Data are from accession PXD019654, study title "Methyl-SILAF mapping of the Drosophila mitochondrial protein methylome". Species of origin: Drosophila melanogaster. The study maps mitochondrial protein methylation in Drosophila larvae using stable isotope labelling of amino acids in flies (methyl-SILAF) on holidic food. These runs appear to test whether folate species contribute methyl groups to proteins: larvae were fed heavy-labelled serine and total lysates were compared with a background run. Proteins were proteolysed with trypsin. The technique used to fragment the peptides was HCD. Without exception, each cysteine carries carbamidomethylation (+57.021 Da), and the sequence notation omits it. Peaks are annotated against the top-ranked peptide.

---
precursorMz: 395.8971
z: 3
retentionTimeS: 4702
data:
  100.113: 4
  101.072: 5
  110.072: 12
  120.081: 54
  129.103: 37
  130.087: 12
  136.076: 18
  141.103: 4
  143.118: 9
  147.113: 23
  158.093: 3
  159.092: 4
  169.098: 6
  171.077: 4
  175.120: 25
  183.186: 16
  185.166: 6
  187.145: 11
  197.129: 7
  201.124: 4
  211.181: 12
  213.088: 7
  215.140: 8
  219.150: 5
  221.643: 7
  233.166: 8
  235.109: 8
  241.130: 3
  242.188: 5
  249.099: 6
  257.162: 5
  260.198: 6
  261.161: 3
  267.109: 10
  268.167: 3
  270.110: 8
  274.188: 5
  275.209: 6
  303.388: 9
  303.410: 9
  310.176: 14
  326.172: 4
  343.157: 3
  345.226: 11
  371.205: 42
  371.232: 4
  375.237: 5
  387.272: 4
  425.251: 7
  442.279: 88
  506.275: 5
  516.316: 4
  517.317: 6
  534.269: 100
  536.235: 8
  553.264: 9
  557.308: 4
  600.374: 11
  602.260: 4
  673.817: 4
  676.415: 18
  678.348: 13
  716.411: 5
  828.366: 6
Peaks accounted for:
175.120 → y1
274.188 → y2
345.226 → y3
442.279 → y4
221.643 → y4^2
371.205 → b3
534.269 → b4
158.093 → y1-NH3
257.162 → y2-NH3
425.251 → y4-NH3
506.275 → a4
141.103 → int(PA-CO)
169.098 → int(PA)
268.167 → int(PAV)
136.076 → Y immonium
Peptide call: RVDYPLPAVR (0.99)
PTMs: none | Theoretical neutral mass: 1184.6666 Da | From protein: Cytochrome c oxidase subunit 4 (COX4, Q9VIQ8) | Taxon: Drosophila melanogaster